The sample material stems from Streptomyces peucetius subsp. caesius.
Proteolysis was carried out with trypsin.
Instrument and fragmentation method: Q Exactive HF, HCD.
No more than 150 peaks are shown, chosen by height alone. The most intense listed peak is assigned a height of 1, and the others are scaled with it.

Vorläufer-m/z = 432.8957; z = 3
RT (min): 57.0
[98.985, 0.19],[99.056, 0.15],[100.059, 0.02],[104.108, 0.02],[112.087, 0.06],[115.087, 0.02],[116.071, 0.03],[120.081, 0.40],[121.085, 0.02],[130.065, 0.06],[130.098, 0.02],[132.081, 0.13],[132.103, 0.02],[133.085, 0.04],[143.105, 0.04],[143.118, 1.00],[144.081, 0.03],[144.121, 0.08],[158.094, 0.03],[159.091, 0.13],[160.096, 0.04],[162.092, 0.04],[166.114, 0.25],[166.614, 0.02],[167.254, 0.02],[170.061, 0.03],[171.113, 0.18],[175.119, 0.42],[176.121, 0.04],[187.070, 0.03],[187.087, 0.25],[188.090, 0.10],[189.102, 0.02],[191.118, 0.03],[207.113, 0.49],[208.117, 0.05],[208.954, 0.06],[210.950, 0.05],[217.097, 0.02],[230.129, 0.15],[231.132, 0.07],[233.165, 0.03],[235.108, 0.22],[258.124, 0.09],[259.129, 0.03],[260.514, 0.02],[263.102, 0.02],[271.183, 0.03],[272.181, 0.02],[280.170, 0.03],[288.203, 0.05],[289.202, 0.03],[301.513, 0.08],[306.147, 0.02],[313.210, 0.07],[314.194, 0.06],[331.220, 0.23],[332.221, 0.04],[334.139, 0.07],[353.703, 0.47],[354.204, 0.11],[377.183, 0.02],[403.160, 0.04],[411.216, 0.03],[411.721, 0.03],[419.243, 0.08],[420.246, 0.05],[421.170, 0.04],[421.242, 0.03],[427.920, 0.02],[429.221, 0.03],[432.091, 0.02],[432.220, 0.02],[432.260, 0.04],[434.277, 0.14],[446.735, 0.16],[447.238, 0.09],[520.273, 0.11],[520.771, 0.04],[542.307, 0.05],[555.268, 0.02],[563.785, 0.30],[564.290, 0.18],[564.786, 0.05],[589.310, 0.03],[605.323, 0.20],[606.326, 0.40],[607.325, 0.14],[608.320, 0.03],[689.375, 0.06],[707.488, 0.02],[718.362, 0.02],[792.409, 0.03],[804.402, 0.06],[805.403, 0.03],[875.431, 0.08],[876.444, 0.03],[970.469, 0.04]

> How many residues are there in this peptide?
11 residues long.

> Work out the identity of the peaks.
y1+ +R: 175.12
y2+ +R: 331.22
y2++: 166.11
y4++ +LD: 280.17
y5++ +F: 353.70
y6++ +D: 411.22
y7++ +A: 446.74
y8++ +F: 520.27
y9++ +S: 563.79
b2+ +GL: 171.11
y1-NH3+: 158.09
y2-H2O+: 313.21
y2-NH3+: 314.19
y3-NH3+: 429.22
y4-NH3+: 542.31
y5-NH3+: 689.38
y6-NH3+: 804.40
y7-NH3+: 875.43
y9-NH3++: 555.27
a2+: 143.12
int AD: 187.07
int SF-CO: 207.11
int SF-H2O: 217.10
int SF: 235.11
int DF: 263.10
int SFA: 306.15
int FAD: 334.14
int SFAD: 421.17
Imm-R-NH3: 112.09
Imm-F: 120.08
Imm-F 13C: 121.09
a2+ 13C: 144.12
y2++ 13C: 166.61
y1+ 13C: 176.12
int SF-CO 13C: 208.12
y2+ 13C: 332.22
y5++ 13C: 354.20
y7++ 13C: 447.24
y8++ 13C: 520.77
y9++ 13C: 564.29
y9++ 13C2: 564.79
y6-NH3+ 13C: 805.40

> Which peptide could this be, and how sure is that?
{"GLSFADFLDRR": "near certain"}

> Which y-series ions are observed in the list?
y1, y2, y4, y5, y6, y7, y8 and y9.

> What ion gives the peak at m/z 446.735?
m/z 446.735 is labelled y7++, which refers to the last 7 residues (ADFLDRR), charge 2+.

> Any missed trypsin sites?
1, namely after R10.